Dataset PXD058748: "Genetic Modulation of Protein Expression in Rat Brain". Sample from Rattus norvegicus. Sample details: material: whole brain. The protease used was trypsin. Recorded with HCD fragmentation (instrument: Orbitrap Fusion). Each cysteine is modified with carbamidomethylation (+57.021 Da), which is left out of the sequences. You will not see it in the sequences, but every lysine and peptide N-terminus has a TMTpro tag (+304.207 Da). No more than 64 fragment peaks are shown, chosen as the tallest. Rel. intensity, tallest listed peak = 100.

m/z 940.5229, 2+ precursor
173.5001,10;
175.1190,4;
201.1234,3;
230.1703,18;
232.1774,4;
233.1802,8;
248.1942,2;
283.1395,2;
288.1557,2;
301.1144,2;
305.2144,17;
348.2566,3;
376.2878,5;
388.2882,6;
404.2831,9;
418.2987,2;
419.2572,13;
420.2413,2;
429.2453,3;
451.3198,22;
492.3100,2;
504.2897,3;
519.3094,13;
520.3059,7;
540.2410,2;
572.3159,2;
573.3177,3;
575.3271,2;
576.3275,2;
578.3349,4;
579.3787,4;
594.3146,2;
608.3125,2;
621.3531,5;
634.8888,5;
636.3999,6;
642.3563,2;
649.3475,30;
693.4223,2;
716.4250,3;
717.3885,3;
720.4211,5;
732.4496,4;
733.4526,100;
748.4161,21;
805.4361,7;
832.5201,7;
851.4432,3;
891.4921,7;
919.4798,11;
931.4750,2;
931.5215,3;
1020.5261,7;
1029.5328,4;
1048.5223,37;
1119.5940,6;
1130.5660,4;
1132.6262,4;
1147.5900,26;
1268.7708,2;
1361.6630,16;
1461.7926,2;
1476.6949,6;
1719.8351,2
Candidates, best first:
  NTEVGNEVPGQK: 0.99
Formula: C68[13C]14H136N18[15N]4O27
Error: +0.9 ppm
Share of listed intensity explained: 67%
Bonds covered: 11 of 11
Residues whose order the peaks leave open: none
Annotation: y1 at 451.3198, y2 at 579.3787, y3 at 636.3999, y4 at 733.4526, y5 at 832.5201, y8 at 1132.6262, y11 at 1461.7926, b1 at 419.2572, b2 at 520.3059, b3 at 649.3475, b4 at 748.4161, b5 at 805.4361, b6 at 919.4798, b7 at 1048.5223, b8 at 1147.5900, y4-NH3 at 716.4250, b8-NH3 at 1130.5660, a2 at 492.3100, a3 at 621.3531, a4 at 720.4211, a7 at 1020.5261, a8 at 1119.5940, prec-H2O^2+ at 931.5215, int. PGQ at 283.1395, int. GNE at 301.1144, intact tag at 305.2144